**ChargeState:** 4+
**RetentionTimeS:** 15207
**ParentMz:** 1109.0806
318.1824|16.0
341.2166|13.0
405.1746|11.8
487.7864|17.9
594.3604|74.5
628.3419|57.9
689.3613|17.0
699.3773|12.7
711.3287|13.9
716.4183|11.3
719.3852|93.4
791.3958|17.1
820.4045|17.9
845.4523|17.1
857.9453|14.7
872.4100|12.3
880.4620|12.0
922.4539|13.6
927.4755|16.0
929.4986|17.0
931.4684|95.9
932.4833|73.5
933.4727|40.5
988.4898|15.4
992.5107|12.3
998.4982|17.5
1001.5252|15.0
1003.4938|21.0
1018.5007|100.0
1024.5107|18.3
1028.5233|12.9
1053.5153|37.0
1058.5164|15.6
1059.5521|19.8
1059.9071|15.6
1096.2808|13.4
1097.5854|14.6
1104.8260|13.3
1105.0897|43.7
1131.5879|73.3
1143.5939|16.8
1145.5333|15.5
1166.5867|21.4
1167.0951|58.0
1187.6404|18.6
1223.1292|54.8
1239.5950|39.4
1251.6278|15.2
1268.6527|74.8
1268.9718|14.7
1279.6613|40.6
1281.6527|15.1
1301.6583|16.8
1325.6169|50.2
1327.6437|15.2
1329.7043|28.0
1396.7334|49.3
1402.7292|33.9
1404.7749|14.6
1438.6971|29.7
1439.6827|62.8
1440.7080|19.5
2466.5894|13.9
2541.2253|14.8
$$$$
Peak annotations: 1018.50 y9+, 931.47 y8+, 719.39 y6+, 1268.65 y11+, 1131.59 y10+, 1167.10 y20++ 13C, 1223.13 y21++, 1396.73 y12+, 1279.66 y22++, 1402.73 y24++, 1329.70 y34+++, 1166.59 y20++, 1003.49 y17++, 1059.55 b9+, 1187.64 b10+, 929.50 b16-H2O++, 689.36 b6+, 318.18 b3+, 1251.63 y11-NH3+, 1104.83 prec-NH3++++, 341.22 int. LLN, 880.46 b15-NH3++
Call: VFAENKEIQKLAEQ(deam)FVLLNLVYETTDKHLSPDGQYVPR
Chance of being right: 0.55
Lower-ranked matches: VFAENKEIQKLAEQFVLLNLVYETTDKHLSPDGQYVPR with an M+1 precursor (0.30)
The extra dalton could be deamidation or an isotope peak.

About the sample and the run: The biological source of the sample is Homo sapiens. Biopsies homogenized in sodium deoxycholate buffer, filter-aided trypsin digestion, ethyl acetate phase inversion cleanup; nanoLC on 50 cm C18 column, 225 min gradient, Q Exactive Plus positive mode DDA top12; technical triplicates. enzyme=trypsin. The data were collected using HCD fragmentation.